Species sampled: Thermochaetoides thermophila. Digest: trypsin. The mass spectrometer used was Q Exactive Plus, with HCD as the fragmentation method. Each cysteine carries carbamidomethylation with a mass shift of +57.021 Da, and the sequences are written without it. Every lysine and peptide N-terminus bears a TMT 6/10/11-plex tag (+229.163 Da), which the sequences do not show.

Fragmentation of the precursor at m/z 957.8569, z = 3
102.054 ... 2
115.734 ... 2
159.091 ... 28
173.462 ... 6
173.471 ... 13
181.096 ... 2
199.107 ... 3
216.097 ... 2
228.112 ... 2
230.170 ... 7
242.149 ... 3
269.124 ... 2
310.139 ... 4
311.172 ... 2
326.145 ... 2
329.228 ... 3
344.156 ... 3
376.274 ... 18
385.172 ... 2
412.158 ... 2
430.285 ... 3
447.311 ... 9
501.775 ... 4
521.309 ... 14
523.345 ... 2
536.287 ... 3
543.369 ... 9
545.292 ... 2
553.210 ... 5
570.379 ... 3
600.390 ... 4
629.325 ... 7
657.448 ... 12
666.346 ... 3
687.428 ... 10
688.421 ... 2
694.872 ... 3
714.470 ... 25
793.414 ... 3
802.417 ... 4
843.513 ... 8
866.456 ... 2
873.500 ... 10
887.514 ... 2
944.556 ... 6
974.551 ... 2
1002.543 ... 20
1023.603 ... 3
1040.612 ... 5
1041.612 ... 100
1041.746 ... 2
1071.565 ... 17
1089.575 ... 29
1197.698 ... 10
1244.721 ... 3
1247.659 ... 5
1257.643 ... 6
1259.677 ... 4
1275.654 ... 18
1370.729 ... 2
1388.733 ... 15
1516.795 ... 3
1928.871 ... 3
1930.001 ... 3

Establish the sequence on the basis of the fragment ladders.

The precursor sits at m/z 957.8569 with charge 3+, so the neutral mass is 2870.549 Da.

y ladder, starting at 19.018 for water plus a proton, read from the C-terminus:
y1 376.274: +357.256 = K(+229.16)
y2 447.311: +71.037 = A
y4 657.448: +210.137 = tentatively L/I + P, order unknown
y5 714.470: +57.022 = G
y6 843.513: +129.043 = E
y7 944.556: +101.043 = T
y8 1041.612: +97.056 = P
y 1197.698: +156.086 = tentatively R, or G + V, order unknown
The whole peptide (MH+) lies 1673.86 above the last y ion, matching a stretch of undetermined residues

b series, N-terminal residue first, counted from a proton (1.007):
b2 430.285: +429.278 = tentatively L/I + S, or T + V, after taking off the terminal +229.16, order unknown
b3 543.369: +113.084 = L/I
b4 600.390: +57.021 = G
b5 687.428: +87.038 = S
b6 873.500: +186.072 = W
b7 1002.543: +129.043 = E
b8 1089.575: +87.032 = S
b9 1275.654: +186.079 = W
b10 1388.733: +113.079 = L/I
b11 1516.795: +128.062 = Q

Joining the ladders at b 1516.795 and y 1197.698: 158.07 = tentatively A + S, or G + T, order unknown

Putting the steps together: [429.278]LGSWESWLQ[158.07][156.086]PTEG[210.137]AK. This is not a full sequence. L = Leu or Ile.

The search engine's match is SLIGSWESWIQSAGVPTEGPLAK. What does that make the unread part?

Gap 429.278 -> (tmt)-SL (429.279)
Gap 158.07 -> SA (158.069)
Gap 156.086 -> GV (156.090)
Gap 210.137 -> PL (210.137)
Calculated mass 2870.558 Da; observed 2870.549 Da.

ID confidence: confident, 99%
Interpreted peaks: y8 1041.612, b8 1089.575, imm W 159.091, y5 714.470, b7 1002.543, b9 1275.654, y1 376.274, b8-H2O 1071.565, b10 1388.733, y8²⁺ 521.309, y4 657.448, b6 873.500, y10 1197.698, b5 687.428, y2 447.311, b3 543.369, y6 843.513, intact tag 230.170, b9-H2O 1257.643, y7 944.556, a9 1247.659, b4 600.390, y8-H2O 1023.603, b11 1516.795, int. QSAG 344.156, b2 430.285, y4²⁺ 329.228, int. PT 199.107, int. IQ 242.149, int. QS 216.097, a7 974.551, int. PTEG 385.172, int. PT-H2O 181.096, b10-H2O 1370.729, imm E 102.054